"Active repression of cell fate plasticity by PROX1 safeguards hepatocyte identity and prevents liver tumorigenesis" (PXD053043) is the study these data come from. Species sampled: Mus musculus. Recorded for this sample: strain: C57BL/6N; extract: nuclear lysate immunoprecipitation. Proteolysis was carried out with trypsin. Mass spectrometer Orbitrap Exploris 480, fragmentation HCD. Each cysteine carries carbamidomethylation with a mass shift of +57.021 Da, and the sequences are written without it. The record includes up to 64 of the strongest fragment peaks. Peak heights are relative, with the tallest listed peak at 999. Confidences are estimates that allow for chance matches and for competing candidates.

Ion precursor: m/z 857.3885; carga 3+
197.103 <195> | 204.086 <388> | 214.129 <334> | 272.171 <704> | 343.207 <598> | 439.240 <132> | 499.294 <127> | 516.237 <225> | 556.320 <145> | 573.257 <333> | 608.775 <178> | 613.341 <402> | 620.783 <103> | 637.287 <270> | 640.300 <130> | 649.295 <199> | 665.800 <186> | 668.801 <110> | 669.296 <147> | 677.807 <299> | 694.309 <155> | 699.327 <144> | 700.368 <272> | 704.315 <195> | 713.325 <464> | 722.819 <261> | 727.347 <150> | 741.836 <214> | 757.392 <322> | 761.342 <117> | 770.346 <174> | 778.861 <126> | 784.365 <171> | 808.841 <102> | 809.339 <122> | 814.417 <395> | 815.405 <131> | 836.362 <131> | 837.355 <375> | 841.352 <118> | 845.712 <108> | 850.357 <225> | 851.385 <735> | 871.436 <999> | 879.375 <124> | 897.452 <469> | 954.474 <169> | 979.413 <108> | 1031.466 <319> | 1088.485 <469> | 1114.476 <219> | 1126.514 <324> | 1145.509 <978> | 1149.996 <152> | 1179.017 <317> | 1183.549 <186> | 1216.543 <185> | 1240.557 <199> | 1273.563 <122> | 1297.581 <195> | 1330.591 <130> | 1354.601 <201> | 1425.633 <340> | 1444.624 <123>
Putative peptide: GRPQSGGSGLGGDGGGGAGGCGGGSGGGVAPR, 0.99
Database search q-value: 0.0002 | From protein: Methyl-CpG-binding domain protein 2 (Mbd2, Q9Z2E1) | Position in protein: 95-126 | Species: Mus musculus | Observed mass: 2569.144 Da
Fragment annotation: 197.103 b2-NH3, 214.129 b2, 272.171 y2, 343.207 y3, 439.240 b4, 499.294 y5, 516.237 y12^2, 556.320 y6, 573.257 y14^2, 608.775 y15^2, 613.341 y7, 620.783 b15^2, 637.287 y16^2, 649.295 b16^2, 665.800 y17^2, 668.801 b17-H2O^2, 669.296 b17-NH3^2, 677.807 b17^2, 694.309 y18^2, 700.368 y8, 704.315 b18-H2O^2, 713.325 b18^2, 722.819 y19^2, 727.347 b8, 741.836 b19^2, 757.392 y9, 761.342 b20-H2O^2, 770.346 b20^2, 784.365 b9, 808.841 y21^2, 809.339 y21^2 isotope, 814.417 y10, 837.355 y22^2, 841.352 b21-H2O^2, 850.357 b21^2, 851.385 parent-H2O^3, 871.436 y11, 897.452 b10, 954.474 b11, 979.413 b25^2, 1031.466 y12, 1088.485 y13, 1114.476 b29^2, 1126.514 b13, 1145.509 y14, 1149.996 b30^2, 1179.017 y30^2, 1183.549 b14, 1216.543 y15, 1240.557 b15, 1273.563 y16, 1297.581 b16, 1330.591 y17, 1354.601 b17, 1425.633 b18, 1444.624 y19